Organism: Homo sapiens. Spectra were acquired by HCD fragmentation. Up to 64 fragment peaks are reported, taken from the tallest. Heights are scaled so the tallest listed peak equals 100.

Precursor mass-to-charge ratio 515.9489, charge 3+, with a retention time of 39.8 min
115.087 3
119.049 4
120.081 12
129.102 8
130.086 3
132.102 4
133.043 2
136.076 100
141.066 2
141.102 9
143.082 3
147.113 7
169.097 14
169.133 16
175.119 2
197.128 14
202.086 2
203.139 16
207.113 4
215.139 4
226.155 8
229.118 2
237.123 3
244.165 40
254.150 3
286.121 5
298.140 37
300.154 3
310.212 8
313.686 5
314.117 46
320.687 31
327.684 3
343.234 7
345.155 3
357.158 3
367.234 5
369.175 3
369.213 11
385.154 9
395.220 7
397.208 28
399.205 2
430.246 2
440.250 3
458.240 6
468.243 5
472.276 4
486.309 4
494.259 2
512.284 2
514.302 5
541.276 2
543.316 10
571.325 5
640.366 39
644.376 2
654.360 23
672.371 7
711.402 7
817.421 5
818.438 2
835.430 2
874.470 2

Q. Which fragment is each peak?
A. {"147.113": "y_1+", "244.165": "y_2+", "343.234": "y_3+", "472.276": "y_4+", "543.316": "y_5+", "640.366": "y_6+", "320.687": "y_6++", "711.402": "y_7+", "874.470": "y_8+", "197.128": "b_2+", "310.212": "b_3+", "367.234": "b_4+", "514.302": "b_5+", "571.325": "b_6+", "672.371": "b_7+", "835.430": "b_8+", "129.102": "y_1-H2O+", "130.086": "y_1-NH3+", "226.155": "y_2-H2O+", "654.360": "b_7-H2O+", "817.421": "b_8-H2O+", "169.133": "a_2+", "486.309": "a_5+", "644.376": "a_7+", "141.102": "internal-AP-CO", "169.097": "internal-AP", "229.118": "internal-EV", "298.140": "internal-PAE", "300.154": "internal-AEV", "369.175": "internal-APAE", "397.208": "internal-PAEV", "494.259": "internal-PAEVP", "120.081": "F immonium", "136.076": "Y immonium"}

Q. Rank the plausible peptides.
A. PVLGFGTYAPAEVPK - 99%

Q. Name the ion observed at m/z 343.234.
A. m/z 343.234 represents y_3+, namely the last 3 residues (VPK), charge 1+.

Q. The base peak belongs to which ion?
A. The signal at m/z 136.076 corresponds to Y immonium, namely the immonium ion of tyrosine.

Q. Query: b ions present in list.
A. b2, b3, b4, b5, b6, b7 and b8.